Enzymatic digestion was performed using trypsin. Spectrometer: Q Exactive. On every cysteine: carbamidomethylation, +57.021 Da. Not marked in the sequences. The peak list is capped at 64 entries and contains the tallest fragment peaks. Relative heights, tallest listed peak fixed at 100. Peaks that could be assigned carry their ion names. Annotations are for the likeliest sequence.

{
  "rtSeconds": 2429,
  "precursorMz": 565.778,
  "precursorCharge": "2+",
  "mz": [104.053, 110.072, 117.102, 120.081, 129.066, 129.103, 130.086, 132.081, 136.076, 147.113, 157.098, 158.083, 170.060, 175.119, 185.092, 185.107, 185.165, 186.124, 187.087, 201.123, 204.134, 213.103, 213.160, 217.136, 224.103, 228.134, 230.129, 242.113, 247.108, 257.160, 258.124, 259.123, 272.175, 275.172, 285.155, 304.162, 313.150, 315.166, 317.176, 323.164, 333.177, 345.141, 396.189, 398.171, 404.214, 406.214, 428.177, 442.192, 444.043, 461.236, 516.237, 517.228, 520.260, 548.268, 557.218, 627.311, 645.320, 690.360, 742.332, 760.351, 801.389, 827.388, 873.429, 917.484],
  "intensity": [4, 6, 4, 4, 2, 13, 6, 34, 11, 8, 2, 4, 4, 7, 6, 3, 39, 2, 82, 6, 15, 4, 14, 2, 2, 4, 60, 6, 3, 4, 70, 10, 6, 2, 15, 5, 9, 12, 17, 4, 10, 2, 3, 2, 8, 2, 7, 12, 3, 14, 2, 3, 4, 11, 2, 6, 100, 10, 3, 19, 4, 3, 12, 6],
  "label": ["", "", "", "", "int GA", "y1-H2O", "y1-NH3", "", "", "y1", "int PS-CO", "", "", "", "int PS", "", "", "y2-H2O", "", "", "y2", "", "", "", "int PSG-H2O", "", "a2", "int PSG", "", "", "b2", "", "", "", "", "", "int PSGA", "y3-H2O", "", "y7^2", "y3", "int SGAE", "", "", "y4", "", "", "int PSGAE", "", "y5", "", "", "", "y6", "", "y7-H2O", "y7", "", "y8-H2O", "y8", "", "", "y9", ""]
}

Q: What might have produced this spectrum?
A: AWIDPSGAEGK (confidence 99%)

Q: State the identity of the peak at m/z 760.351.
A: Peak at m/z 760.351, assigned y8: the last 8 residues (DPSGAEGK), charge 1+.

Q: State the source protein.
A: Oligopeptidase F (pepF, A0A0B7GXV6, Treponema phagedenis), residues 130 to 140.

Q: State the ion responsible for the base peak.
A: The ion y7 gives the peak at m/z 645.320; it corresponds to the last 7 residues (PSGAEGK), charge 1+.